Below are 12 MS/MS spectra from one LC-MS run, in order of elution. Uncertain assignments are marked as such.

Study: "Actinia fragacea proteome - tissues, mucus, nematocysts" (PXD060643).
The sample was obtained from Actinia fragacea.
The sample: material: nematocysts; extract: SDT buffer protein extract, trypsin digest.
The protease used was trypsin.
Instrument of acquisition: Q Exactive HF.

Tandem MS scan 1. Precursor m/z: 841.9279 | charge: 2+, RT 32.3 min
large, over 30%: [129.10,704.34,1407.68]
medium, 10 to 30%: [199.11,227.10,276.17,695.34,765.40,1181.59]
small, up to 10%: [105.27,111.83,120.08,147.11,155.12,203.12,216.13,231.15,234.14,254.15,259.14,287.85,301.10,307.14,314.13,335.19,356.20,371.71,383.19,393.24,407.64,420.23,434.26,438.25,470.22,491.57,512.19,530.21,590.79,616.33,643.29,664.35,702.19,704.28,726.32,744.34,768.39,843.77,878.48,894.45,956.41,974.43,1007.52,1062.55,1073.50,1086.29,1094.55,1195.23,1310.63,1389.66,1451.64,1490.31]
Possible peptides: {"FKPESSEITTEVTSK": "75%", "none of these": "25%"}
Labelled peaks: 120.08 Imm-F, 129.10 y1-H2O, 147.11 y1, 199.11 int(PE-CO), 216.13 y2-H2O, 227.10 int(PE), 234.14 y2, 259.14 b2-NH3, 276.17 b2, 314.13 int(PES), 335.19 y3, 356.20 b3-NH3, 434.26 y4, 530.21 int(PESSE), 664.35 y6, 695.34 y13-H2O++, 704.34 y13++, 765.40 y7, 768.39 y14++, 878.48 y8, 1007.52 y9, 1094.55 y10, 1181.59 y11, 1310.63 y12, 1389.66 y13-H2O, 1407.68 y13

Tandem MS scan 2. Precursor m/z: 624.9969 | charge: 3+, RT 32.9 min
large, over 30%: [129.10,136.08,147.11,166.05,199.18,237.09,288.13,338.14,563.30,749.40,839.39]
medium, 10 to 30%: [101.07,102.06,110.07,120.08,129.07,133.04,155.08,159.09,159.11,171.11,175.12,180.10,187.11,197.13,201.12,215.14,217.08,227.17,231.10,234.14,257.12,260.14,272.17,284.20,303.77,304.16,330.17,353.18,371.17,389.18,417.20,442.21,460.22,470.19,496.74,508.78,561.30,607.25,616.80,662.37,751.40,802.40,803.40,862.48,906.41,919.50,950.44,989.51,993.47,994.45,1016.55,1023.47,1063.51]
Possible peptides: {"QQIKDENPGISVTEVSK isolated at M+1": "95%"}
PTMs: none | Formula: C79H134N22O30 | Theoretical neutral mass: 1870.9636 Da | Matched intensity: 35% | Bonds covered: 9 of 16 | Protein: FACT complex subunit SSRP1 (LOC116293980, A0A6P8HQF6) | Protein positions: 582-598
Labelled peaks: 101.07 a1, 102.06 Imm-E, 129.10 y1-H2O, 147.11 y1, 234.14 y2, 257.12 b2, 330.17 int(VTE), 353.18 b3-NH3, 417.20 int(SVTE), 496.74 b9-H2O++, 508.78 y10++, 563.30 y5, 662.37 y6, 749.40 y7, 839.39 b7-NH3, 862.48 y8, 919.50 y9, 993.47 b9-NH3, 1016.55 y10

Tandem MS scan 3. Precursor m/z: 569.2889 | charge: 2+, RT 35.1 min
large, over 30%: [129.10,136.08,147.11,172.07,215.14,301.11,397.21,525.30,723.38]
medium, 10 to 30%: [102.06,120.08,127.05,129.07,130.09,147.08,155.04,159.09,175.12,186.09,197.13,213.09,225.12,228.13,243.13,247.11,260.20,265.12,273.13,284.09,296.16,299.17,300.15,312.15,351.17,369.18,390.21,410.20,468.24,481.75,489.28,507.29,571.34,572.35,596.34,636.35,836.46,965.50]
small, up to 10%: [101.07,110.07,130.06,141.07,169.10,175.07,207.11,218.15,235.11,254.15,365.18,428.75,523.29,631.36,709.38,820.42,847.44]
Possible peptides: {"GNEISFVQSR isolated at M+1": "99%"}
PTMs: none | Formula: C48H77N15O17 | Theoretical neutral mass: 1135.5622 Da | Matched intensity: 29% | Bonds covered: 7 of 9 | Protein: RNA helicase (LOC116289777, A0A6P8HAF5) | Protein positions: 1028-1037
Labelled peaks: 101.07 Imm-Q, 102.06 Imm-E, 120.08 Imm-F, 155.04 b2-NH3, 172.07 b2, 175.12 y1, 284.09 b3-NH3, 301.11 b3, 390.21 y3, 489.28 y4, 636.35 y5, 723.38 y6, 836.46 y7, 965.50 y8

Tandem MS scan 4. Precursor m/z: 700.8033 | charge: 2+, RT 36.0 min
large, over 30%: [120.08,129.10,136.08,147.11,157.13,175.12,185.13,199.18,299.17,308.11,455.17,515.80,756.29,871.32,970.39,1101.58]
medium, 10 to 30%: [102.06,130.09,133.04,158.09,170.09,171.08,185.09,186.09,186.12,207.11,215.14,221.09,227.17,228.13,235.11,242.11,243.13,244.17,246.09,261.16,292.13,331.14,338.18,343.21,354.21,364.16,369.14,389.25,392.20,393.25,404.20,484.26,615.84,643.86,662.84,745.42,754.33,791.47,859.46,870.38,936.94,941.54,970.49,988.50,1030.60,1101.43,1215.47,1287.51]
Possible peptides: {"LANMVDC[+57.0215]EEYR isolated at M+1": "99%"}
PTMs: carbamidomethylation on C7 | Formula: C57H90N16O21S2 | Theoretical neutral mass: 1398.5908 Da | Matched intensity: 34% | Bonds covered: 7 of 10 | Protein: Spermatogenesis-associated protein 20-like (LOC116302051, A0A6P8IKZ6) | Protein positions: 660-670
Labelled peaks: 102.06 Imm-E, 133.04 Imm-C(cam), 136.08 Imm-Y, 157.13 a2, 158.09 y1-NH3, 175.12 y1, 185.13 b2, 299.17 b3, 338.18 y2, 756.29 y5, 871.32 y6, 970.39 y7, 1101.43 y8, 1215.47 y9

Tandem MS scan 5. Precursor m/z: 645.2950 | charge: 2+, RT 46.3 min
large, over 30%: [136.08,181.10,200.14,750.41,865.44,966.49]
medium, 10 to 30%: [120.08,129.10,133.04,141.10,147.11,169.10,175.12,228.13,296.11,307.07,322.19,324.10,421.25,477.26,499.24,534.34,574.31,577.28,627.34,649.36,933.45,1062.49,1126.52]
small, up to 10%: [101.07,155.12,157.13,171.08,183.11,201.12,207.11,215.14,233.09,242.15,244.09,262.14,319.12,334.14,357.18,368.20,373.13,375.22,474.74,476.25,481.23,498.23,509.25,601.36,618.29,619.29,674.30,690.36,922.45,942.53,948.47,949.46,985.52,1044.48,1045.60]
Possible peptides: no reliable match

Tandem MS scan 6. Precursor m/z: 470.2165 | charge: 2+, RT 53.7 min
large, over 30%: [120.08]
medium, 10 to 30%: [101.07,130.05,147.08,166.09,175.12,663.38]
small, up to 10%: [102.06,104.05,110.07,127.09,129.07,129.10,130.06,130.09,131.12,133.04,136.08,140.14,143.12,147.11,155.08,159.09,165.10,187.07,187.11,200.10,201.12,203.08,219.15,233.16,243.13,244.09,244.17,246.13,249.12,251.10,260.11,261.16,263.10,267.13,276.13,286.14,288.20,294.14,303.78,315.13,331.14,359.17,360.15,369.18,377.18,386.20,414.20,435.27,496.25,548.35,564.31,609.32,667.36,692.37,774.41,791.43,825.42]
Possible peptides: {"AGADVMQTF": "99%"}
PTMs: none | Formula: C40H62N10O14S | Theoretical neutral mass: 938.4168 Da | Matched intensity: 46% | Bonds covered: 6 of 8
Labelled peaks: 101.07 a2, 104.05 Imm-M, 120.08 Imm-F, 129.07 b2, 166.09 y1, 187.07 int(AD), 200.10 b3, 244.09 int(GAD), 249.12 y2-H2O, 260.11 int(MQ), 267.13 y2, 286.14 int(ADV), 315.13 b4, 359.17 int(VMQ), 377.18 y3-H2O, 386.20 a5, 414.20 b5

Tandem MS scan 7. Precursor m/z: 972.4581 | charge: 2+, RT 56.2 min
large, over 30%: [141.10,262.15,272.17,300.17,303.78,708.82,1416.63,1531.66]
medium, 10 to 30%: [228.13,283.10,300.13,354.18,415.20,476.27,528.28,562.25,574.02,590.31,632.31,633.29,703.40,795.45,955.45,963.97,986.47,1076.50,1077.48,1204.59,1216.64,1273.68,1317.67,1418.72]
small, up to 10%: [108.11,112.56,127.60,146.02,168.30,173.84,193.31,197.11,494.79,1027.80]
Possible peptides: {"IWLDPNESNEIANAN[+0.9840]SR": "95%", "IWLDPNESNEIAN[+0.9840]ANSR": "5%"}
PTMs: deamidation on N15 | Formula: C82H126N24O31 | Theoretical neutral mass: 1942.9021 Da | Matched intensity: 50% | Bonds covered: 8 of 16 | Protein: Ribosomal protein L19 (LOC116290129, A0A6P8HJW1) | Protein positions: 22-38
Labelled peaks under the best match: 262.15 y2, 272.17 a2, 300.17 b2, 415.20 int(WLD), 528.28 b4, 562.25 y5, 633.29 y6, 708.82 y13++, 955.45 b8, 1076.50 y10, 1416.63 y13, 1531.66 y14

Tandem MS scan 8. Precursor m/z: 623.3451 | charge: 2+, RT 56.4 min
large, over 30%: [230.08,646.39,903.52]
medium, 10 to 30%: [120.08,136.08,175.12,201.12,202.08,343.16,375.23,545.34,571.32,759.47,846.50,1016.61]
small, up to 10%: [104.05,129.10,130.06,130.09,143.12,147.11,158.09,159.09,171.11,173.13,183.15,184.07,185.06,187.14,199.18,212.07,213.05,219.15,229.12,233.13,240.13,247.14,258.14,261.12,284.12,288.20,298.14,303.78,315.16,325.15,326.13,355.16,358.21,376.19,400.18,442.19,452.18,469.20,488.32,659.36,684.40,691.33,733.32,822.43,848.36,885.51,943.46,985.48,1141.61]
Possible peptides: none found

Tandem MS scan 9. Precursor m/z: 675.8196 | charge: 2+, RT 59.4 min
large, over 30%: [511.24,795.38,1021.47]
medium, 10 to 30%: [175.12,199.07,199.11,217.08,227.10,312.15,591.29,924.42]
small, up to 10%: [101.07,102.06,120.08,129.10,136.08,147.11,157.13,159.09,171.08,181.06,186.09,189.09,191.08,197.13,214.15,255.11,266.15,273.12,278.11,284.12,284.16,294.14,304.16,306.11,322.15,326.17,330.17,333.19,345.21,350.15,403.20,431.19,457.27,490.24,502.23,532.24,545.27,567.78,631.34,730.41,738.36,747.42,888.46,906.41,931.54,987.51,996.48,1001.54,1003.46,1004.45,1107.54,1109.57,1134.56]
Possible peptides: {"ESLPEGFTWER": "75%", "none of these": "25%"}
Labelled peaks: 102.06 a1, 120.08 Imm-F, 159.09 Imm-W, 175.12 y1, 189.09 a2, 199.07 b2-H2O, 199.11 int(PE-CO), 217.08 b2, 227.10 int(PE), 284.12 int(PEG), 304.16 y2, 312.15 b3-H2O, 330.17 b3, 431.19 int(PEGF), 490.24 y3, 502.23 y8-H2O++, 511.24 y8++, 532.24 int(PEGFT), 567.78 y9++, 591.29 y4, 738.36 y5, 795.38 y6, 906.41 y7-H2O, 924.42 y7, 1003.46 y8-H2O, 1004.45 y8-NH3, 1021.47 y8, 1134.56 y9

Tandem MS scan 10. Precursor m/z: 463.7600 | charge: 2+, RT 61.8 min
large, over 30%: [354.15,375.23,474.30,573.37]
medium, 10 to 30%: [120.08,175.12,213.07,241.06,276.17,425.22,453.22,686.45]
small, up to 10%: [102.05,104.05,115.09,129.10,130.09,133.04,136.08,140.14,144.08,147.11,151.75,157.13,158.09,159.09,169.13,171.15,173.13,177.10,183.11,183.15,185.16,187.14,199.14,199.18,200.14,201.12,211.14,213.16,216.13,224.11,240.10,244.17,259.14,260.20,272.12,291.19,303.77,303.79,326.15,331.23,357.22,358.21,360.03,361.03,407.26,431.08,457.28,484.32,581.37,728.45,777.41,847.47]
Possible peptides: {"C[+39.9949]PIVVVTR": "75%", "none of these": "25%"}
Labelled peaks: 158.09 y1-NH3, 171.15 int(VV-CO), 173.13 int(VT-CO), 175.12 y1, 183.11 int(VT-H2O), 183.15 int(PI-CO), 185.16 int(IV-CO), 199.14 int(VV), 201.12 int(VT), 211.14 int(PI), 213.07 a2, 213.16 int(IV), 241.06 b2, 259.14 y2-NH3, 276.17 y2, 326.15 a3, 354.15 b3, 357.22 y3-H2O, 358.21 y3-NH3, 375.23 y3, 425.22 a4, 453.22 b4, 457.28 y4-NH3, 474.30 y4, 573.37 y5, 686.45 y6

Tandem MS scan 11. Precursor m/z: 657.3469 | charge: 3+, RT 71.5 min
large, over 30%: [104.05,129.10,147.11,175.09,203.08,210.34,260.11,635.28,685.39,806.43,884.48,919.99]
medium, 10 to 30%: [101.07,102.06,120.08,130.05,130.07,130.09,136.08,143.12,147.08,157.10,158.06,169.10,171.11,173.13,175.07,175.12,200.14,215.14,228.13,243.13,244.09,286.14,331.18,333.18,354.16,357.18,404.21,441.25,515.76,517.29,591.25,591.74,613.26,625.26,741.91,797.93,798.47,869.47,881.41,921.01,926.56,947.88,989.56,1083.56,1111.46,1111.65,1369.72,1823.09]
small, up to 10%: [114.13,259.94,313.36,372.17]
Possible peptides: {"MAGVELED[+14.0157]GQKIPALAGEK": "60%", "MAGVELE[+14.0157]DGQKIPALAGEK": "30%"}
Protein: High mobility group protein B1-like isoform X1 (LOC116287348, A0A6P8HBL0) | Protein positions: 163-181
Labelled peaks under the best match: 101.07 Imm-Q, 102.06 Imm-E, 104.05 Imm-M, 129.10 y1-H2O, 130.07 y2-NH3++, 130.09 y1-NH3, 147.11 y1, 157.10 int(GV), 169.10 int(PA), 175.09 a2, 203.08 b2, 215.14 int(EL-CO), 228.13 int(AGV), 243.13 int(EL), 260.11 b3, 286.14 int(GVE), 333.18 y3, 354.16 int(ELE-H2O), 357.18 int(AGVE), 372.17 int(ELE), 404.21 y4, 517.29 y5, 685.39 y7, 741.91 y14++, 797.93 y15-NH3++, 798.47 y8, 806.43 y15++, 884.48 y17++, 919.99 y18++, 926.56 y9, 1111.65 y11, 1369.72 y13

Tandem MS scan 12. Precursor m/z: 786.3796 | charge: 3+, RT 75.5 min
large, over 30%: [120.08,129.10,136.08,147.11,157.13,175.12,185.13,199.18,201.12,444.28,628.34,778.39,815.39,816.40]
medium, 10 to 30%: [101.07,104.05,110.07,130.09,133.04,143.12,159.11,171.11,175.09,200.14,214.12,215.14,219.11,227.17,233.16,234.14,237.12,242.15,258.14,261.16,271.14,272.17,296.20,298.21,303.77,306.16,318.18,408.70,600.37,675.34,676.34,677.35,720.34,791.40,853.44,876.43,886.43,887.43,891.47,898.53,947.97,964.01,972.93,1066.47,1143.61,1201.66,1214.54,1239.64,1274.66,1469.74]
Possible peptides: {"IISVC[+57.0215]DDGEQNSIHLWEVNK isolated at M+1": "75%", "none of these": "25%"}
Labelled peaks: 101.07 Imm-Q, 110.07 Imm-H, 129.10 y1-H2O, 130.09 y1-NH3, 133.04 Imm-C(cam), 147.11 y1, 199.18 a2, 227.17 b2, 261.16 y2, 296.20 b3-H2O, 675.34 y5, 676.34 y5 M+1, 1239.64 y10